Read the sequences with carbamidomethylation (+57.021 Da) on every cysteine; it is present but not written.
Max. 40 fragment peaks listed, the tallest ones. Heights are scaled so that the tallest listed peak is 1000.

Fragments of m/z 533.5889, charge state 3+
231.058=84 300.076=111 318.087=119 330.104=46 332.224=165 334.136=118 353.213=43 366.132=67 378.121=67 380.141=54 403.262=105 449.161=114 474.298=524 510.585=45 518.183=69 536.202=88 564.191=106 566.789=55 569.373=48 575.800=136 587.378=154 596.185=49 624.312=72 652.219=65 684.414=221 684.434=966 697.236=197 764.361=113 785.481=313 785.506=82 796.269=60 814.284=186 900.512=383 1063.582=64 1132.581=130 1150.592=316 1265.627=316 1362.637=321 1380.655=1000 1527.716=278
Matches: {"AFDDSYDTPIAAGKK": "almost certain"}
Formula: C71H107N17O25; Calculated monoisotopic mass: 1597.7624 Da; Precursor mass error: -11.0 ppm; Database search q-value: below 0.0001; Measured neutral mass: 1597.745 Da
Fragment ions:
231.058: internal DD
332.224: y3
334.136: b3
353.213: internal PIAA
380.141: internal YDT
403.262: y4
449.161: b4
474.298: y5
518.183: b5-H2O
536.202: b5
566.789: y11-H2O^2
575.800: y11^2
587.378: y6
624.312: y12-H2O^2
684.434: y7
764.361: y14^2
785.481: y8
796.269: b7-H2O
814.284: b7
900.512: y9
1063.582: y10
1132.581: y11-H2O
1150.592: y11
1265.627: y12
1362.637: y13-H2O
1380.655: y13
1527.716: y14

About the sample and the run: The enzyme used for digestion was trypsin.